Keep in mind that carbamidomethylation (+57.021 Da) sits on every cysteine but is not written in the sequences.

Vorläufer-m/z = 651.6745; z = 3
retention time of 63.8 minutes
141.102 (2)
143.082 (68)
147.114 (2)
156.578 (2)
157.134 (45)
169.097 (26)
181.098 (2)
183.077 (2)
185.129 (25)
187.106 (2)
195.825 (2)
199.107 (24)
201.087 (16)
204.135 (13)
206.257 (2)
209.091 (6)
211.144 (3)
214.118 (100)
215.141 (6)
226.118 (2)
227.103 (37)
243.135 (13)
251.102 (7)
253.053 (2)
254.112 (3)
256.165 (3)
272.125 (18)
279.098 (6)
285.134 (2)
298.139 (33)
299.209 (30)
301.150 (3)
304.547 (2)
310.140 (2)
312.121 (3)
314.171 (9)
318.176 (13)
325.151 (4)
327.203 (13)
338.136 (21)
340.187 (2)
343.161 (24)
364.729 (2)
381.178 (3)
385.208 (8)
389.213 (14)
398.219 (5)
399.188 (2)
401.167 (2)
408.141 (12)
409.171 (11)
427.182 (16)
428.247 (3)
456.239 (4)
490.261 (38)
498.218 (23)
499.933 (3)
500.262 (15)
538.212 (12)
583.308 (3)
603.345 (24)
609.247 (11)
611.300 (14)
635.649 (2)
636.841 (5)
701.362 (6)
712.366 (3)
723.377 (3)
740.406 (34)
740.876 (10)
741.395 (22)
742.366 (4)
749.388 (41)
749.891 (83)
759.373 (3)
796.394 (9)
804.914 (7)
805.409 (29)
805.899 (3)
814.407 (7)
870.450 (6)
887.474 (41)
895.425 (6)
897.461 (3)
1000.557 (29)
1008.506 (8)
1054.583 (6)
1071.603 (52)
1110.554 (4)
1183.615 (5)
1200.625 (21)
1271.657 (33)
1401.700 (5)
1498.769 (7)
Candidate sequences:
- AAAIEPEAEAIFHITANGK (confidence 99%)
Calculated mass: 1952.0003 Da | Precursor error: +0.7 ppm | Explained intensity: 67% | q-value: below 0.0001 | Protein's organism: Sordaria macrospora
Assignments: b3 at 214.118, b2 at 143.082, y10 at 1071.603, internal AI-CO at 157.134, y14^2 at 749.388, y8 at 887.474, y5 at 490.261, internal EP at 227.103, y7 at 740.406, internal PEA at 298.139, a4 at 299.209, y9 at 1000.557, internal AI at 185.129, y6 at 603.345, internal EP-CO at 199.107, internal PEAEA at 498.218, y11 at 1200.625, internal AEA at 272.125, internal EA at 201.087, internal EPEA at 427.182, internal PEAEAI at 611.300, y4 at 389.213, y3 at 318.176, y2 at 204.135, b4 at 327.203, internal IE at 243.135, y14-NH3^2 at 740.876, internal AIE at 314.171, internal AAIE at 385.208, internal EP-H2O at 209.091, y16^2 at 870.450, internal IT at 215.141, internal IFH at 398.219, y11-NH3 at 1183.615, b5 at 456.239, y3-NH3 at 301.150, internal AEA-H2O at 254.112, internal AAI at 256.165, a5 at 428.247, y17-NH3^2 at 897.461, y7-NH3 at 723.377, y1 at 147.114, internal IEP at 340.187, internal EAEA at 401.167, y2-NH3 at 187.106, internal EA-H2O at 183.077, internal FH at 285.134

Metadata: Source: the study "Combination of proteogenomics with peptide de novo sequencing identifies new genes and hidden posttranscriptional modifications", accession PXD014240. The sample was sourced from Sordaria macrospora. Recorded for this sample: strain: R19027 (wild type); genotype: wild type; genome: PRJNA391581; material: mycelium; time: 7 days; medium: BMM liquid medium; method: trypsin digestion, pH 8. Digestion was done with trypsin.